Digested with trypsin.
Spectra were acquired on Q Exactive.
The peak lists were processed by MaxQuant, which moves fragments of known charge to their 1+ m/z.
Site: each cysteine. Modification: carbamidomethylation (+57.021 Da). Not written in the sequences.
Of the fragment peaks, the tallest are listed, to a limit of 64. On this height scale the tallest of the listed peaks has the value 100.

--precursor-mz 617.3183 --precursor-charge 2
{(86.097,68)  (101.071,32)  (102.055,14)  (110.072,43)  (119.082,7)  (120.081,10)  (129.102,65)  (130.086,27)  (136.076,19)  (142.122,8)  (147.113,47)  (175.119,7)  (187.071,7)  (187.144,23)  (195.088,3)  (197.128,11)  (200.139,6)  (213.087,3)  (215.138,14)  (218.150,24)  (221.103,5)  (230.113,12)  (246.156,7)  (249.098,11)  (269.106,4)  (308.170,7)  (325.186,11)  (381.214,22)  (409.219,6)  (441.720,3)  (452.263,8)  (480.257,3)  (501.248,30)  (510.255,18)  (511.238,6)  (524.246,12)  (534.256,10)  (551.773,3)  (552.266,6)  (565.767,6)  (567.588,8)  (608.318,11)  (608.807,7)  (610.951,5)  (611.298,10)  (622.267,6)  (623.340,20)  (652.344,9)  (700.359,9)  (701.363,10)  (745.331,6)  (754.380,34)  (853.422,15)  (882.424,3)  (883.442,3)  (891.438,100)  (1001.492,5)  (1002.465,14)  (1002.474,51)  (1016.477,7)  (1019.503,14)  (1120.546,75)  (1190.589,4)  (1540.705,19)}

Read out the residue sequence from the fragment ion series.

A neutral mass of 1232.622 Da follows from the precursor at m/z 617.3183 with charge 2+.

y series, C-terminal residue first, counted from water plus a proton (19.018):
y1 147.113: +128.095 = K
y2 218.150: +71.037 = A
y3 381.214: +163.064 = Y
y4 510.255: +129.041 = E
y5 623.340: +113.085 = L/I
y6 754.380: +131.040 = M
y7 891.438: +137.058 = H
y8 1019.503: +128.065 = Q
y9 1120.546: +101.043 = T
MH+ minus the last y ion: 113.08 = L/I

b ladder (N-terminus first), start = proton (1.007):
b2 215.138: +214.131 = possibly L/I + T (order not shown)
b4 480.257: +265.119 = possibly H + Q (order not shown)
b5 611.298: +131.041 = M
b7 853.422: +242.124 = possibly E + L/I, or K + N (order not shown)
From the end of the b ladder to the whole peptide (MH+, less water): 362.20 = a gap, not read here

The matching sequence is ITQHMLEYAK, which has a calculated mass of 1232.622 Da. Note that the steps do not separate L from I.

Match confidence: 99%
Peak identities:
86.097 → immonium L/I
101.071 → immonium Q
102.055 → immonium E
110.072 → immonium H
129.102 → y1-H2O
130.086 → y1-NH3
136.076 → immonium Y
147.113 → y1
187.144 → a2
197.128 → b2-H2O
200.139 → y2-H2O
215.138 → b2
218.150 → y2
230.113 → int TQ
269.106 → int HM
325.186 → b3-H2O
381.214 → y3
452.263 → a4
480.257 → b4
501.248 → y8-H2O²⁺
510.255 → y4
551.773 → y9-H2O²⁺
552.266 → y9-NH3²⁺
608.318 → p-H2O²⁺
608.807 → p-NH3²⁺
611.298 → b5
623.340 → y5
754.380 → y6
853.422 → b7
891.438 → y7
1001.492 → y8-H2O
1002.474 → y8-NH3
1019.503 → y8
1120.546 → y9